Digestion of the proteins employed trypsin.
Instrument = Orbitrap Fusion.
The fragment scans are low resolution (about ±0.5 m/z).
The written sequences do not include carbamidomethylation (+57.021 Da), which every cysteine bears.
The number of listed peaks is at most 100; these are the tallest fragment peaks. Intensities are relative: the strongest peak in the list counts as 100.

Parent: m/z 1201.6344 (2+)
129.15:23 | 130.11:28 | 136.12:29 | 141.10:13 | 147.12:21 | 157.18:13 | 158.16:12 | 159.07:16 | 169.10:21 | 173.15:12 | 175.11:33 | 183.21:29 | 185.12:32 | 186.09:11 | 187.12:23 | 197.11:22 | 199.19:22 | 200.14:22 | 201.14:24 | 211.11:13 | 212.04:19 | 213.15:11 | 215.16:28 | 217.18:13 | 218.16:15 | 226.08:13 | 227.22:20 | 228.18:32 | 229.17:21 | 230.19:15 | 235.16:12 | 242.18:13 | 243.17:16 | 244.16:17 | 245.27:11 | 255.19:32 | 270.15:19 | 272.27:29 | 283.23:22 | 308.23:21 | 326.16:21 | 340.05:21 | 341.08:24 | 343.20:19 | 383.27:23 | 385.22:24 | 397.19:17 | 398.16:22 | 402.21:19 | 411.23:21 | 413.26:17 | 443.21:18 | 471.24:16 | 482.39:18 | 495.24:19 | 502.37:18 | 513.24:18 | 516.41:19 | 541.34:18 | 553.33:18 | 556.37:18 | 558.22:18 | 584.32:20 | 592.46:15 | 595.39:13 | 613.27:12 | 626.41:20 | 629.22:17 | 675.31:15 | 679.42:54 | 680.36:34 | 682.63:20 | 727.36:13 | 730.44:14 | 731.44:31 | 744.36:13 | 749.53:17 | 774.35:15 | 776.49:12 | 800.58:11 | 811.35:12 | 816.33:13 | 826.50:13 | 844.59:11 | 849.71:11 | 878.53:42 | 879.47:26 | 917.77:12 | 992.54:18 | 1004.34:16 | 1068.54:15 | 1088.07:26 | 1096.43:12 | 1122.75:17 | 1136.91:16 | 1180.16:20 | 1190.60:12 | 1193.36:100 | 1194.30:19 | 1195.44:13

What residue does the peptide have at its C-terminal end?
Arginine (R).

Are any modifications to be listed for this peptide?
None.

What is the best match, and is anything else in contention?
NNPARPLDFAALTAVGDIFFPR (prob. 0.99)

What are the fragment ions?
y5 679.42, b8 878.53, y1 175.11, y2-NH3 255.19, y2 272.27, b8 13C 879.47, a2 201.14, b3-H2O 308.23, b3 326.16, b2-NH3 212.04, b5 553.33, b4 397.19, y10 1122.75, a10 1068.54, b2-H2O 211.11, y1-H2O 157.18, b10 1096.43, y6-H2O or b15(2+) 776.49

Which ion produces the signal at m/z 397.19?
The peak at m/z 397.19 comes from b4, that is, the first 4 residues (NNPA), charge 1+.

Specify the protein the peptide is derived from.
Acyl-CoA thioesterase (MSMEG_0580, A0QQ02), residues 169 to 190.

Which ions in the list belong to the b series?
b3, b4, b5, b8 and b10.

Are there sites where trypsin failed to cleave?
There are none.